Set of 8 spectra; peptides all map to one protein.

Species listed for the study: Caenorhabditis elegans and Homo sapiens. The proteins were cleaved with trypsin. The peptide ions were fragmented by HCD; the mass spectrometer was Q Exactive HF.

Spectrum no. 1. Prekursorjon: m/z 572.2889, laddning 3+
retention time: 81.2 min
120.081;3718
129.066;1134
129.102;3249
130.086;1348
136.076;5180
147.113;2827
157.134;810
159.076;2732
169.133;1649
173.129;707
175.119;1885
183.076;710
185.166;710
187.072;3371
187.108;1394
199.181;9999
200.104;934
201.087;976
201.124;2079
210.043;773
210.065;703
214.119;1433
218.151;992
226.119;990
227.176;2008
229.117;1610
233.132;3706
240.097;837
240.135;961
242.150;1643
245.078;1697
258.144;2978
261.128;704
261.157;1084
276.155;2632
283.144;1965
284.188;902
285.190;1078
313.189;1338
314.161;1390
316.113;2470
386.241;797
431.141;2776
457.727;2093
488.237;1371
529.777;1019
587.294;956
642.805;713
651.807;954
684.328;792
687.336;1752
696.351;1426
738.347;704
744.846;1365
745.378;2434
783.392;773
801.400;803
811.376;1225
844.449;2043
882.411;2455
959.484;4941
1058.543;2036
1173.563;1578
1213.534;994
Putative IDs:
1. LLDAEDVDVTRPDEK, probability 0.99
Annotated peaks: 199.18 a2; 959.48 y8; 129.10 y1-H2O; 258.14 y2-H2O; 147.11 y1; 431.14 int DAED; 276.16 y2; 316.11 int DAE; 745.38 y6; 844.45 y7; 1058.54 y9; 227.18 b2; 687.34 y12^2; 1173.56 y10; 314.16 y5-NH3^2; 488.24 y4; 744.85 y13^2; 130.09 y1-NH3; 529.78 y9^2; 587.29 y10^2; 651.81 y11^2; 801.40 y14^2; 642.81 y11-H2O^2

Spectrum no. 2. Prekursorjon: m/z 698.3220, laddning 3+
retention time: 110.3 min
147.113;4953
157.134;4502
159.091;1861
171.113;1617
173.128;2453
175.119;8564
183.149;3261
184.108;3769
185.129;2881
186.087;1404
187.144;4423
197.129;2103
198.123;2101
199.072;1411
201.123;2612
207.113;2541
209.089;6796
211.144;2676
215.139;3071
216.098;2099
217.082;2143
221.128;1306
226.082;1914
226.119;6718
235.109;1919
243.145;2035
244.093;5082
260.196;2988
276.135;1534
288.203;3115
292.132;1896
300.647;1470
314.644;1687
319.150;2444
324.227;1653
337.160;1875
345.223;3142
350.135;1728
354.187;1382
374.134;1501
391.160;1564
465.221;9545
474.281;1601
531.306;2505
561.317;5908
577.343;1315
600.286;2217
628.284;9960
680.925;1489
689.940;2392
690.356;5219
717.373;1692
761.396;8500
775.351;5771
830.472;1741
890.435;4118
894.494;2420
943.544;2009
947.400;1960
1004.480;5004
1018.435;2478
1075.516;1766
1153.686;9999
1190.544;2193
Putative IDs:
1. HAQQYFQDANEAESWIR, probability 0.99
Annotated peaks: 628.28 b5; 465.22 b4; 175.12 y1; 761.40 y6; 561.32 y4; 775.35 b6; 690.36 y5; 1004.48 y8; 890.44 y7; 288.20 y2; 1018.44 b8; 319.15 b3-H2O; 600.29 a5; 1190.54 y10; 337.16 b3; 159.09 Imm-W; 1075.52 y9; 314.64 b5^2; 474.28 y3; 391.16 int FQD

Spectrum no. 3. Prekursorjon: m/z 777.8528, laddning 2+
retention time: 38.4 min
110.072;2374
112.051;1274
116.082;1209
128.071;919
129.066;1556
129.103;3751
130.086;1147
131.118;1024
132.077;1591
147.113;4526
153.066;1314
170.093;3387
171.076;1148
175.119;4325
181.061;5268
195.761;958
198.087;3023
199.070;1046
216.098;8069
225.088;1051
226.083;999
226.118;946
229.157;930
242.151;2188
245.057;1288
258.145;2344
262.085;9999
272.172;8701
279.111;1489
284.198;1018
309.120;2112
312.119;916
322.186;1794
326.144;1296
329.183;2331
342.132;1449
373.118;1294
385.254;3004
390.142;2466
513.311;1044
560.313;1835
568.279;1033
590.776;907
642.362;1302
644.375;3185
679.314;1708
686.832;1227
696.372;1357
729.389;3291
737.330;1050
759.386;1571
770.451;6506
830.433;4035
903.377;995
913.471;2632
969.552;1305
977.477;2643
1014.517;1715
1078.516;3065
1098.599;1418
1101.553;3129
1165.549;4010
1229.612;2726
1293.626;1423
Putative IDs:
1. NM[+15.9949]QSTM[+15.9949]TSEQLPR, probability 0.99
Annotated peaks: 262.09 b2; 272.17 y2; 175.12 y1; 830.43 y7; 1165.55 y10; 729.39 y6; 1101.55 y10-CH4SO; 1078.52 y9; 198.09 b2-CH4SO; 385.25 y3; 1229.61 y11-CH4SO; 977.48 y8; 913.47 y8-CH4SO; 390.14 b3; 1014.52 y9-CH4SO; 1293.63 y11; 642.36 y5; 326.14 b3-CH4SO; 373.12 b3-NH3; 245.06 b2-NH3; 513.31 y4

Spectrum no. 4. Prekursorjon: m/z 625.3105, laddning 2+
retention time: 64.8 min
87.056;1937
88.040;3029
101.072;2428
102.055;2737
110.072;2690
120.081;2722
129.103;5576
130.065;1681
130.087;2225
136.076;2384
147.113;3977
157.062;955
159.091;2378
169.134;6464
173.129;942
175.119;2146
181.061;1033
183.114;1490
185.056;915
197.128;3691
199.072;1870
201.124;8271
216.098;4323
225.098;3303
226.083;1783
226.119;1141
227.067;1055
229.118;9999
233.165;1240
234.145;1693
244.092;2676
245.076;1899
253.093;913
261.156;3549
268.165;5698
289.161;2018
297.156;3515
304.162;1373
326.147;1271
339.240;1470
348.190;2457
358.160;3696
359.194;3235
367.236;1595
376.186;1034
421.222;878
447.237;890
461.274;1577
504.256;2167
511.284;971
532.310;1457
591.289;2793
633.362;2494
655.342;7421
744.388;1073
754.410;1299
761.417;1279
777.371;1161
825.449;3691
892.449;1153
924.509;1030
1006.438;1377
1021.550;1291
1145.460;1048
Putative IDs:
1. LDEMQTALNSK, probability 0.99
Annotated peaks: 229.12 b2; 201.12 a2; 129.10 y1-H2O; 147.11 y1; 358.16 b3; 88.04 Imm-D; 102.06 Imm-E; 633.36 y6; 348.19 y3; 101.07 Imm-Q; 130.09 y1-NH3; 87.06 Imm-N; 234.15 y2; 461.27 y4; 532.31 y5; 761.42 y7; 892.45 y8; 744.39 y7-NH3
Probable second peptide in the scan: NEDNWSGWNK/2 at m/z 625.27, with 244.09 b2; 261.16 y2; 447.24 y3; 504.26 y4; 591.29 y5; 777.37 y6; 1006.44 y8

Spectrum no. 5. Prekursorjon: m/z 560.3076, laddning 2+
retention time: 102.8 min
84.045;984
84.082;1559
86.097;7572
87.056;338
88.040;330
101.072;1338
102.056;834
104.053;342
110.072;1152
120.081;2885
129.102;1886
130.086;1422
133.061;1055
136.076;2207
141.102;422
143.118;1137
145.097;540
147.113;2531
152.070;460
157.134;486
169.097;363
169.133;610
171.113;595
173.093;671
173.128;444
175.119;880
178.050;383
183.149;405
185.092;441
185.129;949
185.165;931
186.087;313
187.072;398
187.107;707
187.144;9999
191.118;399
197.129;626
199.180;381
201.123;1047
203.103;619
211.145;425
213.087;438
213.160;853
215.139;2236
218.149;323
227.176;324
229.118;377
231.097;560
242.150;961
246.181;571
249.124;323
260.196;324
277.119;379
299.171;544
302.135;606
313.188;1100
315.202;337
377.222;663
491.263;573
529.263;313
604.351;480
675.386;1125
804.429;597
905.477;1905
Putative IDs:
1. TLTEALNMVK, probability 0.99
Annotated peaks: 187.14 a2; 86.10 Imm-L/I; 147.11 y1; 215.14 b2; 905.48 y8; 129.10 y1-H2O; 84.08 Imm-K-NH3; 130.09 y1-NH3; 675.39 y6; 84.05 Imm-E-H2O; 185.13 int AL; 102.06 Imm-E; 377.22 y3; 197.13 b2-H2O; 203.10 int TE-CO; 302.14 int TEA; 804.43 y7; 491.26 y4; 246.18 y2; 231.10 int TE; 299.17 int ALN; 157.13 int AL-CO; 604.35 y5; 213.09 int TE-H2O; 104.05 Imm-M; 87.06 Imm-N

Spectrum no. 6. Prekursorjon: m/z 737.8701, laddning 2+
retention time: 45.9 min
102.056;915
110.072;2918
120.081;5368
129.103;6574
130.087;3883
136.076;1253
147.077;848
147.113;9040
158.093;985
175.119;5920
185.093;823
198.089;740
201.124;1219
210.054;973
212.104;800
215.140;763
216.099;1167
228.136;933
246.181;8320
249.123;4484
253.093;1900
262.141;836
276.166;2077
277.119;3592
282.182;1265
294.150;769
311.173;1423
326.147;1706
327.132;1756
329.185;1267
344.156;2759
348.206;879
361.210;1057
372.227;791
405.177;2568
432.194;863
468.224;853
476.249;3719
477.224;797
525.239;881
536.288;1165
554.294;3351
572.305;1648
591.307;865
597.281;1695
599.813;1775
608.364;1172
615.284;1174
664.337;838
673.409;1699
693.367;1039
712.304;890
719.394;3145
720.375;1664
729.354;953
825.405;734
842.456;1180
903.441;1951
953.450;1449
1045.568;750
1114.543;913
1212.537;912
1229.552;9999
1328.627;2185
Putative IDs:
1. FEQLDRNPNDVK, probability 0.99
Annotated peaks: 1229.55 b10; 147.11 y1; 246.18 y2; 129.10 y1-H2O; 120.08 Imm-F; 249.12 a2; 130.09 y1-NH3; 277.12 b2; 554.29 y5-H2O; 405.18 b3; 1328.63 b11; 903.44 b7; 599.81 y10^2; 327.13 int PND; 326.15 int NPN; 572.31 y5; 842.46 y7; 615.28 b10^2; 361.21 y3; 729.35 parent-NH3^2; 102.06 Imm-E; 1114.54 b9; 1212.54 b10-NH3; 591.31 y10-NH3^2; 664.34 y11^2; 212.10 int NP

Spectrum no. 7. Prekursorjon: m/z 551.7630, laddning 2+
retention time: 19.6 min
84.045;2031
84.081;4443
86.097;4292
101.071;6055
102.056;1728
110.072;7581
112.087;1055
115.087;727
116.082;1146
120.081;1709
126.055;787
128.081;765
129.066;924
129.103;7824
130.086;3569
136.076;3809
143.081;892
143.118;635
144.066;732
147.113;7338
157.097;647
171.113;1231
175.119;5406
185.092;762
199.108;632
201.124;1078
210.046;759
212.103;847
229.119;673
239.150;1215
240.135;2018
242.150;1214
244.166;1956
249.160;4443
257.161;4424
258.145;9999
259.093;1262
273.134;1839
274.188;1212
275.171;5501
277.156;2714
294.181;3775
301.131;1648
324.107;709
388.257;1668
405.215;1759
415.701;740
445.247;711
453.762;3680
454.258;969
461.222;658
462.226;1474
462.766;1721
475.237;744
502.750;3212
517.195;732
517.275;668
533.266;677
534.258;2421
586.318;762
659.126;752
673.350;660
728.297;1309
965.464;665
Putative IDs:
1. HYESPNVEK, probability 0.99
Annotated peaks: 258.15 y2-H2O; 129.10 y1-H2O; 110.07 Imm-H; 147.11 y1; 84.08 Imm-K-NH3; 136.08 Imm-Y; 130.09 y1-NH3; 84.05 Imm-E-H2O; 273.13 a2; 102.06 Imm-E; 301.13 b2; 728.30 b6; 586.32 y5; 517.20 b4; 965.46 y8; 673.35 y6

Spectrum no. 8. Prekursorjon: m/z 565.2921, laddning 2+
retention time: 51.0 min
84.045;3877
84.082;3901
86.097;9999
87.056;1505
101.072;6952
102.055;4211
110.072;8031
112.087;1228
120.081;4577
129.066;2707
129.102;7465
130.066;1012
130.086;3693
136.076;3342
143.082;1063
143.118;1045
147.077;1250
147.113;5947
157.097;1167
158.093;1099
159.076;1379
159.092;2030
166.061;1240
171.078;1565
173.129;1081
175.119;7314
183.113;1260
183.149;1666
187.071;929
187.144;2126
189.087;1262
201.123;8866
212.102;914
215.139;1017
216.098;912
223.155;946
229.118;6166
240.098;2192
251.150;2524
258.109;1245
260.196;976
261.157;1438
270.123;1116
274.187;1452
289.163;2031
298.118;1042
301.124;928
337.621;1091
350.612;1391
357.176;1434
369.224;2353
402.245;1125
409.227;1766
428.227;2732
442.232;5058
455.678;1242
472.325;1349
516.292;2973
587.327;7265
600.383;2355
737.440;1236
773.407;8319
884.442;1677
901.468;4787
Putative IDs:
1. VEQWANQVR, probability 0.99
Annotated peaks: 201.12 a2; 773.41 y6; 175.12 y1; 587.33 y5; 101.07 Imm-Q; 229.12 b2; 901.47 y7; 102.06 Imm-E; 84.05 Imm-E-H2O; 516.29 y4; 159.09 Imm-W; 884.44 y7-NH3; 87.06 Imm-N; 274.19 y2; 357.18 b3; 112.09 Imm-R-NH3; 402.25 y3; 158.09 y1-NH3

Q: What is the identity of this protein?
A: Spectrin beta chain (sma-1, G5EFW3, Caenorhabditis elegans).